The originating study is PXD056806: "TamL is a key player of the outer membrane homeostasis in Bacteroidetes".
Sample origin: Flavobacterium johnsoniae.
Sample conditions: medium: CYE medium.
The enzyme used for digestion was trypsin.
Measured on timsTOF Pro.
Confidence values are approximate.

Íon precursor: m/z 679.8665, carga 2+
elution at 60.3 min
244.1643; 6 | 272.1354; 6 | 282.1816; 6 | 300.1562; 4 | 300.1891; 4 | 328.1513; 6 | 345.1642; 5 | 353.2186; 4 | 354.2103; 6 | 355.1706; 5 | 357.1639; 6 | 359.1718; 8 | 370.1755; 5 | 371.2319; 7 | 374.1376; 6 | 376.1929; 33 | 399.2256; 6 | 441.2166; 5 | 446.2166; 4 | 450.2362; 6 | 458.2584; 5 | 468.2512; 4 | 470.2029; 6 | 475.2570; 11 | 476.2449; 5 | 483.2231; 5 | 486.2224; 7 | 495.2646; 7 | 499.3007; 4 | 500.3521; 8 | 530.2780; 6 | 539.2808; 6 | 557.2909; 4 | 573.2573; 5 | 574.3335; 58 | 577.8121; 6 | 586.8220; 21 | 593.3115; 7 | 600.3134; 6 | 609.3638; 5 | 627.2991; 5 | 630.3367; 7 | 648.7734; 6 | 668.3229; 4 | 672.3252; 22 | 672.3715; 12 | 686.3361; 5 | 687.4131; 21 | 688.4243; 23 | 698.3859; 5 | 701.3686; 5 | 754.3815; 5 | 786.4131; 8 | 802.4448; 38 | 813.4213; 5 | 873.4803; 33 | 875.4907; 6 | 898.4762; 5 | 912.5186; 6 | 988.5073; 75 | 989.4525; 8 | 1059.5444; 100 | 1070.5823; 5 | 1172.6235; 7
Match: VSIADADIVVSGGR [very high]
Modifications: none; Molecular formula: C57H99N17O21; Theoretical neutral mass: 1357.7201 Da; Mass error: -1.2 ppm; Matched intensity: 68%; Bonds covered: 11 of 13; Neutral mass: 1357.718 Da; Order taken from the database: G12-R14
What each peak is: y11 (1059.5444), y10 (988.5073), y6 (574.3335), y8 (802.4448), y9 (873.4803), y4 (376.1929), b7 (672.3252), y7 (687.4131), y12++ (586.8220), y5 (475.2570), y4-NH3 (359.1718), y13++ (630.3367), y12 (1172.6235), b4 (371.2319), y3-NH3 (272.1354), internal-ADIV (399.2256), y12-H2O++ (577.8121), b3-H2O (282.1816), b6-H2O (539.2808), y11++ (530.2780), b11 (1070.5823), b6 (557.2909), b4-H2O (353.2186), b5-H2O (468.2512), internal-IAD (300.1562), b3 (300.1891)